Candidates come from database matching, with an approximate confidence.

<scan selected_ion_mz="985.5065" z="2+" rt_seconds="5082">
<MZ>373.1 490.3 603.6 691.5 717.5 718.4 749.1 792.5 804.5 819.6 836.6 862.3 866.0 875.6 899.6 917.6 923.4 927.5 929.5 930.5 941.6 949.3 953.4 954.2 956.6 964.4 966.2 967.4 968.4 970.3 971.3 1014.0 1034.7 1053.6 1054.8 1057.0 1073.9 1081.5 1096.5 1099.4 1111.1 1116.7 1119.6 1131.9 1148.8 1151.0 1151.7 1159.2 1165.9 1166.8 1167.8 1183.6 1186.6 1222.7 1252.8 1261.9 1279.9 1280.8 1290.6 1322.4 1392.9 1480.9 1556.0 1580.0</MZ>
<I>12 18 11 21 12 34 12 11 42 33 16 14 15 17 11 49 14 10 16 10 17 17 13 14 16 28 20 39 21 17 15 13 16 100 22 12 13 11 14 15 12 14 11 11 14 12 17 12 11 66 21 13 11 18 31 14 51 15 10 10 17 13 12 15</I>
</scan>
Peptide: EADVYIIIAYTDIVEDK
Match confidence: 0.99
Theoretical neutral mass: 1968.9932 Da; Error: +2.7 ppm; Share of listed intensity explained: 48%; Backbone bonds with an ion: 10 of 16; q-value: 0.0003; Protein match: Butyryl-CoA dehydrogenase (SAMN02745229_03520, A0A1M6DH61); Protein positions: 164-180
Peak identities: 490.3: y4 | 603.6: y5 | 691.5: b6 | 718.4: y6 | 804.5: b7 | 819.6: y7 | 899.6: b8-H2O | 917.6: b8 | 1053.6: y9 | 1054.8: y9 iso1 | 1151.7: b10 | 1166.8: y10 | 1167.8: y10 iso1 | 1252.8: b11 | 1279.9: y11 | 1280.8: y11 iso1 | 1392.9: y12 | 1480.9: b13 | 1556.0: y13 | 1580.0: b14

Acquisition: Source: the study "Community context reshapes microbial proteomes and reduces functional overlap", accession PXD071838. Peptides were generated by digestion with trypsin. Fragmentation used: CID. Fragment masses are of low resolution, good to about 0.5 m/z.